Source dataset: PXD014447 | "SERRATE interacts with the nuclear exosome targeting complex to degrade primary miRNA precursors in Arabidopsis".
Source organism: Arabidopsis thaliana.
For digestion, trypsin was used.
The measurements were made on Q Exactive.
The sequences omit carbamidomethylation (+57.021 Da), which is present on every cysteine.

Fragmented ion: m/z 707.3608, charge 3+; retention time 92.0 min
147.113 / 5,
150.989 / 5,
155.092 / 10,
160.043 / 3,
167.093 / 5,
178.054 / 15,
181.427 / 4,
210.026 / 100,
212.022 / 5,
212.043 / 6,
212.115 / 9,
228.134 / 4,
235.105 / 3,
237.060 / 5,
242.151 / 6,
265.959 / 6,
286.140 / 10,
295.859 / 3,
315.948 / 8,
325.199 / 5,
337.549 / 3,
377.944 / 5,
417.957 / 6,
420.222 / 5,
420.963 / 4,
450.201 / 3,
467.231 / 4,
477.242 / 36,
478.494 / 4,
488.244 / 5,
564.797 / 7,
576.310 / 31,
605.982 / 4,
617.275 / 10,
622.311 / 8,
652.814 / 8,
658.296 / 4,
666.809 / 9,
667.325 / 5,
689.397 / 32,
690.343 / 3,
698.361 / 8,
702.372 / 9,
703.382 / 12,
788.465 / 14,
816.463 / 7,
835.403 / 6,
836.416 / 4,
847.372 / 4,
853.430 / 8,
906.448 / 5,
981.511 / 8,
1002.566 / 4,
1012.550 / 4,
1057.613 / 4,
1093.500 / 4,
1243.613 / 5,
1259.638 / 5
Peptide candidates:
1. DAKMDKNSIDDVVLVGGSTR (90%)
Chemical formula: C87H150N26O33S
Calculated monoisotopic mass: 2119.0579 Da
Share of listed intensity explained: 28%
Bond coverage: 7 of 19
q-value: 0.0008
Protein match: Heat shock 70 kDa protein 3 (HSP70-3, O65719)
Taxon: Arabidopsis thaliana
Measured neutral mass: 2119.061 Da
Stretches of unproven order: D1-D10, G17-R20
Interpreted peaks:
147.113 / 5 [?],
150.989 / 5 [?],
155.092 / 10 [?],
160.043 / 3 [?],
167.093 / 5 [?],
178.054 / 15 [?],
181.427 / 4 [?],
210.026 / 100 [?],
212.022 / 5 [?],
212.043 / 6 [?],
212.115 / 9 [?],
228.134 / 4 [?],
235.105 / 3 [?],
237.060 / 5 [?],
242.151 / 6 [?],
265.959 / 6 [?],
286.140 / 10 [?],
295.859 / 3 [?],
315.948 / 8 [?],
325.199 / 5 [?],
337.549 / 3 [?],
377.944 / 5 [?],
417.957 / 6 [?],
420.222 / 5 [y4],
420.963 / 4 [?],
450.201 / 3 [?],
467.231 / 4 [?],
477.242 / 36 [y5],
478.494 / 4 [?],
488.244 / 5 [?],
564.797 / 7 [?],
576.310 / 31 [y6],
605.982 / 4 [?],
617.275 / 10 [b11++],
622.311 / 8 [?],
652.814 / 8 [?],
658.296 / 4 [b12-NH3++],
666.809 / 9 [b12++],
667.325 / 5 [?],
689.397 / 32 [y7],
690.343 / 3 [?],
698.361 / 8 [?],
702.372 / 9 [?],
703.382 / 12 [?],
788.465 / 14 [y8],
816.463 / 7 [?],
835.403 / 6 [?],
836.416 / 4 [?],
847.372 / 4 [?],
853.430 / 8 [?],
906.448 / 5 [?],
981.511 / 8 [?],
1002.566 / 4 [y10],
1012.550 / 4 [?],
1057.613 / 4 [?],
1093.500 / 4 [?],
1243.613 / 5 [?],
1259.638 / 5 [?]